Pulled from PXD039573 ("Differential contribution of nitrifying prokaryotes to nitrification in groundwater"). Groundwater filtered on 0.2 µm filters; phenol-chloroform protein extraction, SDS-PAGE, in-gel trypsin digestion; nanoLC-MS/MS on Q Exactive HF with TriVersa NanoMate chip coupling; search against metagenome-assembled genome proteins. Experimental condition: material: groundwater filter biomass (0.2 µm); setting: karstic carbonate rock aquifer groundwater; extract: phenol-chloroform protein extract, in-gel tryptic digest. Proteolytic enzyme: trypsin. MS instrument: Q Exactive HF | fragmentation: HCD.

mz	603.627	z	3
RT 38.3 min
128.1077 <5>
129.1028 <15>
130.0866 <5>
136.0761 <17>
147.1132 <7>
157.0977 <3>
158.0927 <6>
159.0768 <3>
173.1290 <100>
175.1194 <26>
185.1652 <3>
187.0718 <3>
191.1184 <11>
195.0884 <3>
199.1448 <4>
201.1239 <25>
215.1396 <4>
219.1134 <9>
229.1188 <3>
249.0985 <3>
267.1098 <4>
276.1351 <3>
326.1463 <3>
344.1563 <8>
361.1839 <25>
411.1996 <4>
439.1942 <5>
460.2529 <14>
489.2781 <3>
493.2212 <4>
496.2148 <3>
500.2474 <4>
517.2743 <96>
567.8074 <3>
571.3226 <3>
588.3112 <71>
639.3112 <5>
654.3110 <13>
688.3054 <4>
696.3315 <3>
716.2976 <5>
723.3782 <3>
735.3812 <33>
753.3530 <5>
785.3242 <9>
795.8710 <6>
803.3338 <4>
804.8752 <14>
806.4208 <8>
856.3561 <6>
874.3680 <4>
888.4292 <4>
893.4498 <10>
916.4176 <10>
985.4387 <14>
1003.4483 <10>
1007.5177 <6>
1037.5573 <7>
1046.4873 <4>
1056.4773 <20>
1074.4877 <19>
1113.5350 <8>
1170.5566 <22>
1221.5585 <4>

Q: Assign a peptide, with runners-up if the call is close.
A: SIATEHGGYSAFAGVGER (confidence 99%)

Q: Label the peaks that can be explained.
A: [(175.1194, "y1"), (361.1839, "y3"), (460.2529, "y4"), (517.2743, "y5"), (588.3112, "y6"), (735.3812, "y7"), (806.4208, "y8"), (893.4498, "y9"), (1113.5350, "y11"), (1170.5566, "y12"), (654.3110, "y13 2+"), (804.8752, "y16 2+"), (201.1239, "b2"), (639.3112, "b6"), (696.3315, "b7"), (753.3530, "b8"), (916.4176, "b9"), (1003.4483, "b10"), (1074.4877, "b11"), (1221.5585, "b12"), (158.0927, "y1-NH3"), (344.1563, "y3-NH3"), (500.2474, "y5-NH3"), (795.8710, "y16-H2O 2+"), (985.4387, "b10-H2O"), (493.2212, "b10-H2O 2+"), (1056.4773, "b11-H2O"), (173.1290, "a2"), (888.4292, "a9"), (1046.4873, "a11"), (129.1028, "internal GV-CO"), (157.0977, "internal GV"), (159.0768, "internal SA"), (187.0718, "internal GE"), (191.1184, "internal AF-CO"), (195.0884, "internal HG"), (219.1134, "internal AF"), (249.0985, "internal EH-H2O"), (267.1098, "internal EH"), (276.1351, "internal FAG"), (439.1942, "internal ATEH"), (136.0761, "imm. Y")]